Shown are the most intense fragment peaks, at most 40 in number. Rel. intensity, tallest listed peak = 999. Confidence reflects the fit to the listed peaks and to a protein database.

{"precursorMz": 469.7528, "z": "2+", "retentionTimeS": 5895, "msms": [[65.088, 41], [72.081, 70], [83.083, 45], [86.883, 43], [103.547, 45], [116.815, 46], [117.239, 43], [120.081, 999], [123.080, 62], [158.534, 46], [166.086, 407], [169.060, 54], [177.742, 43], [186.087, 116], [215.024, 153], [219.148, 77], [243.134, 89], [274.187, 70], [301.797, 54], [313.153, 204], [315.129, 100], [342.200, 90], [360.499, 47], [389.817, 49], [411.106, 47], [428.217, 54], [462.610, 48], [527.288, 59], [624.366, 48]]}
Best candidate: GQELVVFF
Estimated probability: 0.99
Modified residues: none; Molecular formula: C46H67N9O12; Theoretical neutral mass: 937.4909 Da; Precursor error: +0.1 ppm; Share of listed intensity explained: 67%; Cleavages seen: 5 of 7; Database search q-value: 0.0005; Protein's organism: Mus musculus; Precursor neutral mass: 937.491 Da; Termini: one end was not made by the enzyme; Order not shown by the fragments: G1-Q2
Ion assignments:
72.08,imm. V
120.08,imm. F
166.09,y1
169.06,b2-NH3
186.09,b2
243.13,int. EL
313.15,y2
315.13,b3
342.20,int. ELV
428.22,b4

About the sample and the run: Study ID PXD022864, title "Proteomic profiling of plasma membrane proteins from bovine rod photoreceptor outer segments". Species listed for the study: Bos taurus and Mus musculus. Sample details: material: retina serial section; section number: 1. The digesting enzyme was trypsin. Note that the data were acquired on Q Exactive HF with HCD fragmentation.